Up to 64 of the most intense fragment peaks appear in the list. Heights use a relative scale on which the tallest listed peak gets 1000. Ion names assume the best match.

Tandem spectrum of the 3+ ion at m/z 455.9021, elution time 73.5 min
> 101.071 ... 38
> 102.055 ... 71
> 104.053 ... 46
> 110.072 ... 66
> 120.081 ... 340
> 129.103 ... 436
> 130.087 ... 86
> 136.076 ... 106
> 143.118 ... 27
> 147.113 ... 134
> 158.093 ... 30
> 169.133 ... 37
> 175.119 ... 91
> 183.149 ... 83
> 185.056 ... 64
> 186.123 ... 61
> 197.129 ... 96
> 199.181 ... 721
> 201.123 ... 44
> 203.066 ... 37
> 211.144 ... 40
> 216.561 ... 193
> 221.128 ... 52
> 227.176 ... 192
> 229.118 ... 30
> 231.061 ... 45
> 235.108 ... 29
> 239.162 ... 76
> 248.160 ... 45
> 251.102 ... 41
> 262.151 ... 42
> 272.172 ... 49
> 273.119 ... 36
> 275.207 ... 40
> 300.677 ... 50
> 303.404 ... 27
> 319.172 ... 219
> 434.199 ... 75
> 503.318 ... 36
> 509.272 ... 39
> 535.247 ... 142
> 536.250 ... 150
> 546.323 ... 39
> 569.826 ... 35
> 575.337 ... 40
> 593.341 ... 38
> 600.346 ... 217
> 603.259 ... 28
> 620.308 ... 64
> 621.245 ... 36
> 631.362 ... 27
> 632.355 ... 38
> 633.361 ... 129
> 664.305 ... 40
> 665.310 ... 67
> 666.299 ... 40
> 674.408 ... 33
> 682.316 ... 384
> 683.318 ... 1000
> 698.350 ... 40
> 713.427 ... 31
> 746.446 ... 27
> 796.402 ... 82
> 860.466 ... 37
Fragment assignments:
ion	m/z
immonium E	102.055
immonium F	120.081
y1-H2O	129.103
y1-NH3	130.087
y1	147.113
a2	203.066
b2	231.061
y2	275.207
y4	503.318
b5	621.245
y5	632.355
y7	860.466
Ranking: {"N[+0.9840]DFKDIEDIKK": "very likely"}
Precursor error: +1.5 ppm | Matched intensity: 20% | Bonds covered: 7 of 10 | Organism: Homo sapiens | Stretches of unproven order: N1-D2, F3-K4, D8-I9

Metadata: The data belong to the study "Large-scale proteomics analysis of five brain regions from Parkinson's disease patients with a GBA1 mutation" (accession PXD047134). In terms of species, the sample is from Homo sapiens. The sample: material: brain tissue; clinical group: idiopathic Parkinson's disease. Proteins were cut into peptides with trypsin. MS instrument: Q Exactive HF | fragmentation: HCD.